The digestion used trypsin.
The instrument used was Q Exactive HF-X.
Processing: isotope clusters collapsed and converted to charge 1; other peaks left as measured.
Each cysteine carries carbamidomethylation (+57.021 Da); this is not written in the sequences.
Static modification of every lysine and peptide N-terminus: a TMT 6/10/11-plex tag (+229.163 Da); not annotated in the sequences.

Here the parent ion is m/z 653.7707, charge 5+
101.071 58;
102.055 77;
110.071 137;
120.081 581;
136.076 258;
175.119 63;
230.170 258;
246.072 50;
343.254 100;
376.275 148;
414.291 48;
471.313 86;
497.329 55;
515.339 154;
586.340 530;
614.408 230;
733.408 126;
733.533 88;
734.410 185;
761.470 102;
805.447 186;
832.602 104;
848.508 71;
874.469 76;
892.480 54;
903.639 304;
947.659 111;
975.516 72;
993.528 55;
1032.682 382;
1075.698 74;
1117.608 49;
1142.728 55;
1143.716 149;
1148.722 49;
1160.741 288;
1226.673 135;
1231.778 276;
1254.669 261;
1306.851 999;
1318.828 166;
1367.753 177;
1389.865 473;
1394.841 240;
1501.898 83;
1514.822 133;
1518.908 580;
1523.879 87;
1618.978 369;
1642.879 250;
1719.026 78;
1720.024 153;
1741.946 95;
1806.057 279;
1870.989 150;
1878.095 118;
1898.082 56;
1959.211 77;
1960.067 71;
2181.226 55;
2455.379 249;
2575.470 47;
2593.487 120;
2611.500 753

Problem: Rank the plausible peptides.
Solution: AITVFSPDGHLFQVEYAQEAVKK
Reliability: 98%

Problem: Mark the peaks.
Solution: 101.071 (imm(Q)); 102.055 (imm(E)); 110.071 (imm(H)); 120.081 (imm(F)); 136.076 (imm(Y)); 230.170 (tag ion); 376.275 (y(1)); 414.291 (b(2)); 497.329 (b(3)-H2O); 515.339 (b(3)); 614.408 (b(4)); 733.533 (y(2)); 761.470 (b(5)); 832.602 (y(3)); 848.508 (b(6)); 903.639 (y(4)); 1032.682 (y(5)); 1117.608 (b(9)); 1142.728 (y(6)-H2O); 1143.716 (y(6)-NH3); 1160.741 (y(6)); 1226.673 (a(10)); 1231.778 (y(7)); 1254.669 (b(10)); 1367.753 (b(11)); 1394.841 (y(8)); 1514.822 (b(12)); 1523.879 (y(9)); 1642.879 (b(13)); 1741.946 (b(14)); 1870.989 (b(15)); 1898.082 (y(12))

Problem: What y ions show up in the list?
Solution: y1, y2, y3, y4, y5, y6, y7, y8, y9 and y12.

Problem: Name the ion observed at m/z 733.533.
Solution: The signal at m/z 733.533 is annotated y(2): the last 2 residues (KK), charge 1+.